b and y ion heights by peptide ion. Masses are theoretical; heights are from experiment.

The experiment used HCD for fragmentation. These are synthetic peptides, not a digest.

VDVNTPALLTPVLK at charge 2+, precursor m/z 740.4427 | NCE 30
<pre>
| 1166.714 | 140 | (y11)
| 1052.671 | 120 | (y10)
| 951.624 | 999 | (y9)
| 854.571 | 78 | (y8)
| 783.534 | 75 | (y7)
| 670.450 | 111 | (y6)
| 557.366 | 149 | (y5)
| 529.262 | 151 | (b5)
| 476.315 | 125 | (y9^2)
| 456.318 | 385 | (y4)
| 428.214 | 101 | (b4)
| 314.171 | 112 | (b3)
| 260.197 | 78 | (y2)
| 215.103 | 199 | (b2)
| 147.113 | 125 | (y1)
</pre>

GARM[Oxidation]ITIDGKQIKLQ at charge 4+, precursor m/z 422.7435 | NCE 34
<pre>
| 929.541 | 232 | (y8)
| 814.515 | 124 | (y7)
| 757.493 | 28 | (y6)
| 646.334 | 215 | (b6)
| 629.398 | 337 | (y5)
| 572.340 | 120 | (y10^2)
| 545.286 | 325 | (b5)
| 530.284 | 38 | (b10^2)
| 521.816 | 303 | (y9^2)
| 501.340 | 453 | (y4)
| 465.274 | 604 | (y8^2)
| 432.202 | 683 | (b4)
| 407.761 | 532 | (y7^2)
| 388.255 | 725 | (y3)
| 379.250 | 127 | (y6^2)
| 323.671 | 347 | (b6^2)
| 285.167 | 713 | (b3)
| 273.147 | 20 | (b5^2)
| 260.160 | 584 | (y2)
| 216.605 | 253 | (b4^2)
| 147.076 | 999 | (y1)
| 143.087 | 75 | (b3^2)
| 129.066 | 168 | (b2)
</pre>

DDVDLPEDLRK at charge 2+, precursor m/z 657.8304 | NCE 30
<pre>
| 985.531 | 232 | (y8)
| 870.504 | 158 | (y7)
| 757.420 | 999 | (y6)
| 660.367 | 38 | (y5)
| 558.241 | 60 | (b5)
| 542.803 | 95 | (y9^2)
| 531.325 | 52 | (y4)
| 493.269 | 67 | (y8^2)
| 445.157 | 415 | (b4)
| 435.756 | 99 | (y7^2)
| 416.298 | 129 | (y3)
| 379.214 | 130 | (y6^2)
| 330.130 | 160 | (b3)
| 231.061 | 168 | (b2)
| 147.113 | 186 | (y1)
</pre>

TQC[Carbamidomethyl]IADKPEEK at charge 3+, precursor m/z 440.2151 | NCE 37
<pre>
| 1089.525 | 5 | (y9)
| 929.494 | 40 | (y8)
| 816.410 | 293 | (y7)
| 745.373 | 110 | (y6)
| 630.346 | 259 | (y5)
| 545.266 | 21 | (y9^2)
| 502.251 | 999 | (y4)
| 465.251 | 31 | (y8^2)
| 408.709 | 97 | (y7^2)
| 405.198 | 79 | (y3)
| 390.144 | 75 | (b3)
| 373.190 | 19 | (y6^2)
| 315.676 | 27 | (y5^2)
| 276.155 | 310 | (y2)
| 251.629 | 66 | (y4^2)
| 230.114 | 218 | (b2)
| 147.113 | 165 | (y1)
</pre>

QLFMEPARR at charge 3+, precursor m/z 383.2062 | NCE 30
<pre>
| 759.393 | 10 | (y6)
| 628.353 | 34 | (y5)
| 510.276 | 126 | (y8^2)
| 499.310 | 156 | (y4)
| 487.250 | 21 | (b8^2)
| 453.734 | 999 | (y7^2)
| 402.257 | 10 | (y3)
| 389.218 | 7 | (b3)
| 380.200 | 627 | (y6^2)
| 314.680 | 201 | (y5^2)
| 250.159 | 626 | (y4^2)
| 242.150 | 24 | (b2)
| 175.119 | 264 | (y1)
</pre>